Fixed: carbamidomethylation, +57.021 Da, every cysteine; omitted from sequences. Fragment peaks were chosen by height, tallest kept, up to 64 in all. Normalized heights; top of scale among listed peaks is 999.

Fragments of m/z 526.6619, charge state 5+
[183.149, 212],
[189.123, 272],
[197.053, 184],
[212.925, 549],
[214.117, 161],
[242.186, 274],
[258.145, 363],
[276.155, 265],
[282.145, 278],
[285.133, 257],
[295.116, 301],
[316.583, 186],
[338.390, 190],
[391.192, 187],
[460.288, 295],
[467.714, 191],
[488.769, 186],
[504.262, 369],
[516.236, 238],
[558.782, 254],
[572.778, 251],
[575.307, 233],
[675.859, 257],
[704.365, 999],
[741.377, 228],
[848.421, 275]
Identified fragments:
276.155: y(2) +EK
504.262: y(4) +EV
575.307: y(5) +A
848.421: y(7) +CI
242.186: b(2) +LK
467.714: b(7)^2+
516.236: b(8)^2+ +P
572.778: b(9)^2+ +L
258.145: y(2)-H2O
Candidates, best first: {"LKECCDKPLLEK[Acetyl]SHCIAEVEK at M+1": "85%", "none of these": "15%"}
Theoretical neutral mass: 2627.2757 Da
Intensity explained: 33%
Backbone bonds with an ion: 8 of 20
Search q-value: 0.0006
Protein match: Albumin (ALB, P02769)
Protein positions: 298-318
Organism: Bos taurus
Precursor neutral mass: 2628.273 Da (M+1 peak)
Order not fixed by the main ion series: L1-K2, E3-K7, L10-H14, C15-I16, E18-V19, E20-K21

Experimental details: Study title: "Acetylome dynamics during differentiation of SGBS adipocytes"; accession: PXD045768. organism=Homo sapiens. Sample conditions: strain: SGBS; material: differentiating adipocytes (cells); treatment: adipogenic differentiation; extract: acetyl-lysine immunoaffinity enriched peptides. Enzyme used for proteolysis: trypsin. The instrument was Q Exactive HF.